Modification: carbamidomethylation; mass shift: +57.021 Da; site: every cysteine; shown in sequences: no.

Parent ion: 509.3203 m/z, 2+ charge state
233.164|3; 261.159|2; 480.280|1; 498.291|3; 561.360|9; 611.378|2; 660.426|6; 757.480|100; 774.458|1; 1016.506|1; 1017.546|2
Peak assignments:
561.360: y4
660.426: y5
757.480: y6
261.159: b2
233.164: a2
498.291: int PVSK(hib)
611.378: int PVSK(hib)L
Leading candidate: FIPVSK(hib)LK
Match confidence: speculative, 35%
Other contenders: none of these (fair, 65%)

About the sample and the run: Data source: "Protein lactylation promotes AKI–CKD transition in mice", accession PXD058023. The sample derives from Mus musculus. Experimental condition: material: kidney. The proteins underwent trypsin digestion. The instrument was timsTOF Pro. Peaks come from MaxQuant's processed lists, in which most multiply charged fragments are given as 1+.